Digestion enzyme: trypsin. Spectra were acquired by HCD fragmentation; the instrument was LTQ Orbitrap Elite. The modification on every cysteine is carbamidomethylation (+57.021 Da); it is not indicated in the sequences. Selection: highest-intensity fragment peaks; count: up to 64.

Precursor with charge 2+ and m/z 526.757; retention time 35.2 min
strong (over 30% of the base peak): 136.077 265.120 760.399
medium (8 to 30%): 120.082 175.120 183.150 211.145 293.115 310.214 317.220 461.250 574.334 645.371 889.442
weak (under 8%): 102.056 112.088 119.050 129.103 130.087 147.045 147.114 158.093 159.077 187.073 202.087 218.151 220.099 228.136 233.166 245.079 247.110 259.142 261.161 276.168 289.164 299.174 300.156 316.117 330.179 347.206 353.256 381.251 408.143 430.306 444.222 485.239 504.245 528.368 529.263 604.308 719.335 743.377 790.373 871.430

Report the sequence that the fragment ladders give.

For the precursor at m/z 526.757 in charge state 2+, the neutral mass is 1051.499 Da.

In the y series, reading runs from the C-terminus and begins at water plus a proton (19.018):
y1 175.120: +156.102 = R
y2 276.168: +101.048 = T
y3 347.206: +71.038 = A
y4 461.250: +114.044 = N
y5 574.334: +113.084 = L/I
y6 645.371: +71.037 = A
y7 760.399: +115.028 = D
y8 889.442: +129.043 = E
MH+ minus the last y ion: 163.06 = Y

b ions, from the N-terminus, starting at a proton (1.007):
b2 293.115: +292.108 = a gap (could be E + Y, in either order)
b3 408.143: +115.028 = D

The peptide assignment is YEDALNATR, for which the calculated mass is 1051.493 Da. Caveat: nothing in these steps tells L from I.

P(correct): 99%
Labelled peaks: y1 (175.120), y2 (276.168), y3 (347.206), y4 (461.250), y5 (574.334), y6 (645.371), y7 (760.399), y8 (889.442), b2 (293.115), b3 (408.143), y1-17 (158.093), y2-17 (259.142), y3-17 (330.179), y4-17 (444.222), y7-17 (743.377), y8-18 (871.430), a2 (265.120), DA-28 internal (159.077), DA internal (187.073), LN internal (228.136), ED internal (245.079), ALN internal (299.174), DAL internal (300.156), EDA internal (316.117), immonium E (102.056), immonium R-17 (112.088), immonium Y (136.077)